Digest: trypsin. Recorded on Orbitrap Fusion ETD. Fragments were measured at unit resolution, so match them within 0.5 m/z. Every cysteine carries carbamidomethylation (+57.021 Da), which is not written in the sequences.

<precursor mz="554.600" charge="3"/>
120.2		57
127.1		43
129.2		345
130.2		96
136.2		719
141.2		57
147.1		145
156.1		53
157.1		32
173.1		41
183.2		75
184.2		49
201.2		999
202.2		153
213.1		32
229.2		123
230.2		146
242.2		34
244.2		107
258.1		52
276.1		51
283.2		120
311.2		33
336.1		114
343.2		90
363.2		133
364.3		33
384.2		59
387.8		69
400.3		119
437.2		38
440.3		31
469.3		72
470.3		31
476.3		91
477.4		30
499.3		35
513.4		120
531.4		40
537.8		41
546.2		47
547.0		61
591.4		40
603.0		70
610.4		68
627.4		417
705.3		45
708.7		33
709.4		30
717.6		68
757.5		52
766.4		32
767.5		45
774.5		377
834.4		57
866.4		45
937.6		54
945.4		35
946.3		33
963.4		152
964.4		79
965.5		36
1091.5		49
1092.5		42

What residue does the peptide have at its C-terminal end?
K = lysine.

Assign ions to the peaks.
y1-H2O: 129.2
y1: 147.1
a2: 201.2
b2: 229.2
y2-H2O: 258.1
y2: 276.1
b3: 343.2
y3: 363.2
y3 isotope: 364.3
y4: 476.3
y4 isotope: 477.4
y9++: 546.2
y5: 591.4
y10++: 603.0
y6: 705.3
y7: 834.4
y8-H2O: 945.4
y8: 963.4
y8 isotope: 964.4
y9: 1091.5
y9 isotope: 1092.5

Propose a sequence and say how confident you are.
  DLNDLKEENDLSEK: 99%

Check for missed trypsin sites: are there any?
1, on the C-terminal side of K6.

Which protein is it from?
Protein involved in gliding motility SprD (SAMN02927916_0929, A0ABY0LC92, Flavobacterium anhuiense), residues 1330 to 1343; it is shared, with other genes numbering 2.

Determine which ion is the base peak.
The ion a2 gives the peak at m/z 201.2; it corresponds to the first 2 residues (DL), charge 1+, minus CO.

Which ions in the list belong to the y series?
y1, y2, y3, y4, y5, y6, y7, y8, y9 and y10.